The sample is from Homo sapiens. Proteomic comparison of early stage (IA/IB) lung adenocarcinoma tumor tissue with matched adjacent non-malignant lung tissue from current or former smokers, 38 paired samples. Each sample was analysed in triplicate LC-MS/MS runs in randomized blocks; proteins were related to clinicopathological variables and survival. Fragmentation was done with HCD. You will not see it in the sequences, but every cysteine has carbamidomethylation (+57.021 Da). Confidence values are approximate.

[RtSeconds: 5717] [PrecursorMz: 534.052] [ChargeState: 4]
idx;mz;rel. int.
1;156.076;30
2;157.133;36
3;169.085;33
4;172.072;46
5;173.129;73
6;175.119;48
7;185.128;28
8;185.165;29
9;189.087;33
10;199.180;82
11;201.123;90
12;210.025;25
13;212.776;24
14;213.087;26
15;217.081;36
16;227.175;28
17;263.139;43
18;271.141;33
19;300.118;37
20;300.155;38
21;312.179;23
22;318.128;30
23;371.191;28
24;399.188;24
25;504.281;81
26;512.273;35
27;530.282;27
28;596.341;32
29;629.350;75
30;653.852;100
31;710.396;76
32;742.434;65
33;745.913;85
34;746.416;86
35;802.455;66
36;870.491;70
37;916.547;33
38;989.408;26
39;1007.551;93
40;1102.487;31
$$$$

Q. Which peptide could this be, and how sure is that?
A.
  ISETVLAIDAIHQLGFIHR	near certain

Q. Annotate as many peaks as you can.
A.
157.133: internal LA-CO
173.129: a2+
175.119: y1+
185.128: internal LA
189.087: internal SE-CO
201.123: b2+
217.081: internal SE
300.118: internal SET-H2O
300.155: internal AID
312.179: y2+
318.128: internal SET
371.191: internal AIDA
504.281: y8++
512.273: b5-H2O+
530.282: b5+
596.341: y10++
629.350: y5+
653.852: y11++
710.396: y12++
742.434: y6+
745.913: y13++
746.416: y13++ 13C
802.455: y14++
870.491: y7+
1007.551: y8+

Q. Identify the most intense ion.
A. m/z 653.852 corresponds to y11++, i.e. the last 11 residues (DAIHQLGFIHR), charge 2+.

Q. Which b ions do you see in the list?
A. b2 and b5.

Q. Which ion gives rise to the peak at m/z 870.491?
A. The signal at m/z 870.491 is annotated y7+: the last 7 residues (QLGFIHR), charge 1+.